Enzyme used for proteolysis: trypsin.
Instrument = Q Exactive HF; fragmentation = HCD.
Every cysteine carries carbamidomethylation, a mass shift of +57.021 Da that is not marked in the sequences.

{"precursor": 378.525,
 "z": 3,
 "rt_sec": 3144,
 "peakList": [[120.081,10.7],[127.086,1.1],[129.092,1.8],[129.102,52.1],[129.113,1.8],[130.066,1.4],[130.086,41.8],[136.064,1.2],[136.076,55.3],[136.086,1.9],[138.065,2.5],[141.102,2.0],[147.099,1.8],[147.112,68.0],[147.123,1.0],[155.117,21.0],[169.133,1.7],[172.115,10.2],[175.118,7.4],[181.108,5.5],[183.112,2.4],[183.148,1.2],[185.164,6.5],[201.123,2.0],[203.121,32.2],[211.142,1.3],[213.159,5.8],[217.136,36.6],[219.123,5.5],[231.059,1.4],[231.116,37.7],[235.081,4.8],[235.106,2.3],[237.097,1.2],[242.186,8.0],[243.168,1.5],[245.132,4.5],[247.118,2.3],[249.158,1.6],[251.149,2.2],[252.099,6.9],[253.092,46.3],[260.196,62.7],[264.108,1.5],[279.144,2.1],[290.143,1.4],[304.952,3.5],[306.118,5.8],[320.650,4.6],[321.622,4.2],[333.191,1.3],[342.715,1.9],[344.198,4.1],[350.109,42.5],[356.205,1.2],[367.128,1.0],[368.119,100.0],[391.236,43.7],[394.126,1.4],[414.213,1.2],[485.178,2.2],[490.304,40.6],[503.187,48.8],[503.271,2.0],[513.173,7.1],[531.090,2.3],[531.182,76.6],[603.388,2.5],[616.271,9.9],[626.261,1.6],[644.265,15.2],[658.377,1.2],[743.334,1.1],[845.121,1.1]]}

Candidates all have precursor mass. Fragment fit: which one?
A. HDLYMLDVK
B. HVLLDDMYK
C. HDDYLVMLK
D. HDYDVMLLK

Choose C, HDDYLVMLK. The matched b and y ions number 3 for A, 1 for B, 10 for C and 5 for D.

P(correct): 99%
Peak identities: y_1-H2O = 129.102; y_1-NH3 = 130.086; imm Y = 136.076; y_1 = 147.112; LV-CO internal = 185.164; VM-CO internal = 203.121; LV internal = 213.159; ML-CO internal = 217.136; DD internal = 231.059; VM internal = 231.116; b_2-H2O = 235.081; y_2-H2O = 242.186; y_2-NH3 = 243.168; ML internal = 245.132; b_2 = 253.092; y_2 = 260.196; LVM internal = 344.198; b_3-H2O = 350.109; b_3 = 368.119; y_3 = 391.236; DDY internal = 394.126; y_4 = 490.304; a_4 = 503.187; b_4-H2O = 513.173; b_4 = 531.182; y_5 = 603.388; a_5 = 616.271; b_5-H2O = 626.261; b_5 = 644.265; b_6 = 743.334